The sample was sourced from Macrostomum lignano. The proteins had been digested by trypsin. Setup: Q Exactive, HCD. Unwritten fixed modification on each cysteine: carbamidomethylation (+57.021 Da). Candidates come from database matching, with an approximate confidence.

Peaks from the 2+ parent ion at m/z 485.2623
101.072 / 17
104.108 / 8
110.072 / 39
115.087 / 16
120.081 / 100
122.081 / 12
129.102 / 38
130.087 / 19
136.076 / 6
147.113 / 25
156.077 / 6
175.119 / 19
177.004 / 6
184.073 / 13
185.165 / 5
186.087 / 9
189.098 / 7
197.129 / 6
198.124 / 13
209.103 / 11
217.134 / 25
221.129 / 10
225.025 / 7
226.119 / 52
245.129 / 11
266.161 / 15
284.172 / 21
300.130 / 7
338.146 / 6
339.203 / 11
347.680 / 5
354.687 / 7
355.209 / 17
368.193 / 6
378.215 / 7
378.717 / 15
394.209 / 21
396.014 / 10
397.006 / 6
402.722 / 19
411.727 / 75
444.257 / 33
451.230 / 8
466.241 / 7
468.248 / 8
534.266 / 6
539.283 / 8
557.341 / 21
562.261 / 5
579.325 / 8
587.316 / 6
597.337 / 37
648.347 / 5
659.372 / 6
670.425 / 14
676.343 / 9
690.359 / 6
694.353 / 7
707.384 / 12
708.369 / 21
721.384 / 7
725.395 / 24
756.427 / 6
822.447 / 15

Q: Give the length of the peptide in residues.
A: Length: 8 residues.

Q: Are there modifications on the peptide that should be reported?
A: No, there is none to report.

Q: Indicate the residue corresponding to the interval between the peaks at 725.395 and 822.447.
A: The gap equals 97.052 and corresponds to proline (P), which has a residue mass of 97.053.

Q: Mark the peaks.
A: y1 +K = 147.113; y2 +H = 284.172; y3 +A = 355.209; y5 +LE = 597.337; y6 +Q = 725.395; y7 +P = 822.447; y7++ = 411.727; b2 +FP = 245.129; y1-H2O = 129.102; y1-NH3 = 130.087; y2-H2O = 266.161; y4-H2O = 466.241; y5-H2O = 579.325; y6-H2O = 707.384; y6-NH3 = 708.369; y6-NH3++ = 354.687; y7-H2O++ = 402.722; a2 = 217.134; internal-PQ-CO = 198.124; internal-AH = 209.103; internal-PQ = 226.119; internal-EAH = 338.146; internal-PQL = 339.203; internal-LEAH = 451.230; internal-PQLE = 468.248; internal-PQLEA = 539.283; internal-PQLEAH = 676.343; immonium Q = 101.072; immonium H = 110.072; immonium F = 120.081

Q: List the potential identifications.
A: FPQLEAHK
Reliability: very strong
Lower-ranked matches: none

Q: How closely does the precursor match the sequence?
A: m/z (calc) = 485.2613; error = +2.1 ppm.

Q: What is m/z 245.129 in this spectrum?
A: That peak, m/z 245.129, is b2: the first 2 residues (FP), charge 1+.

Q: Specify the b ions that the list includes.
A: b2.